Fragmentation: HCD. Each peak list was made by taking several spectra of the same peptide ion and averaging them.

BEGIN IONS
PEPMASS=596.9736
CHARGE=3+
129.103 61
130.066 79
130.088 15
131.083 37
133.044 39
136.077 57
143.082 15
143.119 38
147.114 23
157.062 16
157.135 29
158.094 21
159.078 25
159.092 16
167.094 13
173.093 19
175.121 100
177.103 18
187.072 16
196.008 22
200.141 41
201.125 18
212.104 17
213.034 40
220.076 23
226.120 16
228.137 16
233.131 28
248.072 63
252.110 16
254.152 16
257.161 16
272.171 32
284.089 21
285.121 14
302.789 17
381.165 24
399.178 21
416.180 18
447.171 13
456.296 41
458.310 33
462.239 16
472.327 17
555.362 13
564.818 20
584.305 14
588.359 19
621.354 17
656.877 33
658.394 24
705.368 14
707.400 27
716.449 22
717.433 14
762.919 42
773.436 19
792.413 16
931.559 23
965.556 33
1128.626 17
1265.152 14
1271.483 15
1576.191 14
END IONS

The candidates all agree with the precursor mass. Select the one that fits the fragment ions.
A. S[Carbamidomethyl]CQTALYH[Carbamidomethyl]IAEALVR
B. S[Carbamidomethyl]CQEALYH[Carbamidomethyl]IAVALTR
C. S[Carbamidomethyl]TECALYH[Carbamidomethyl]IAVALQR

A, S[Carbamidomethyl]CQTALYH[Carbamidomethyl]IAEALVR. Matching the b and y ions to the spectrum gives 10 for A, 3 for B and 1 for C.

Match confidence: high, 98%
Peak annotations:
136.077	imm(Y)
158.094	y1-NH3
175.121	y1
220.076	a2
248.072	b2
257.161	y2-NH3
458.310	y4
564.818	y9(2+)
621.354	y10(2+)
656.877	y11(2+)
658.394	y6
707.400	y12(2+)
762.919	y13-NH3(2+)
965.556	y8
1128.626	y9